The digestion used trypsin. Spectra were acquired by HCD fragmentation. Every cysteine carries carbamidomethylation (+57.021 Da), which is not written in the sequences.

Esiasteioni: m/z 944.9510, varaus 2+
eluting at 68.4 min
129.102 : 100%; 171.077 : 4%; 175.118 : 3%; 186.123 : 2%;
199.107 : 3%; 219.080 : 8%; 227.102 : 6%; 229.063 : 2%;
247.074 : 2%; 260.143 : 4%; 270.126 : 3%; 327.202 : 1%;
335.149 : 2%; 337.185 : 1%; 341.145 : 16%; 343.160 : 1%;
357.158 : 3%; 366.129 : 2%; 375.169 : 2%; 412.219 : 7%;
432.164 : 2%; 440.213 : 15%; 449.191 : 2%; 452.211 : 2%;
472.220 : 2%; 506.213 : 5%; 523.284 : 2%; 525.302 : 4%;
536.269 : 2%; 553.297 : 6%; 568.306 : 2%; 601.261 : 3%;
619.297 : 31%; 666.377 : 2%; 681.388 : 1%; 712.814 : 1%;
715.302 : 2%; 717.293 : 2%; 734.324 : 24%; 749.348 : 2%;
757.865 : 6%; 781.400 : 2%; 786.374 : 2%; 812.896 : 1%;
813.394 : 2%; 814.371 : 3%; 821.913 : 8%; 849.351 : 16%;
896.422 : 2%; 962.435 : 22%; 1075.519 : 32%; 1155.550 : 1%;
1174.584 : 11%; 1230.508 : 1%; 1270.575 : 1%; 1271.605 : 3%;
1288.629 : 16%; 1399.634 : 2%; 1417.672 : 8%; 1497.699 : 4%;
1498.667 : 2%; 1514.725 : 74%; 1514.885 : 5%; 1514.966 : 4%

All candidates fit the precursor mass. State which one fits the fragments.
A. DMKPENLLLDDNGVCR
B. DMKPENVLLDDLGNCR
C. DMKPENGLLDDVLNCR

B
Count of matched b and y ions: 13 for A, 21 for B and 14 for C.

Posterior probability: 99%
Interpreted peaks: 1514.725 -> y13, 1075.519 -> y9, 619.297 -> y5, 734.324 -> y6, 962.435 -> y8, 1288.629 -> y11, 341.145 -> internal-PEN, 849.351 -> y7, 440.213 -> internal-PENV, 1174.584 -> y10, 219.080 -> a2, 821.913 -> y14^2, 1417.672 -> y12, 227.102 -> internal-PE, 757.865 -> y13^2, 553.297 -> internal-PENVL, 506.213 -> y4, 1497.699 -> y13-NH3, 260.143 -> internal-MK, 814.371 -> b7, 199.107 -> internal-PE-CO, 175.118 -> y1, 601.261 -> b5, 1271.605 -> y11-NH3, 357.158 -> b3-H2O, 335.149 -> y2, 813.394 -> y14-NH3^2, 449.191 -> y3, 247.074 -> b2, 432.164 -> y3-NH3, 472.220 -> b4, 229.063 -> b2-H2O, 375.169 -> b3, 715.302 -> b6, 749.348 -> y13-NH3^2, 666.377 -> internal-PENVLL, 717.293 -> y6-NH3, 327.202 -> internal-NVL, 343.160 -> internal-ENV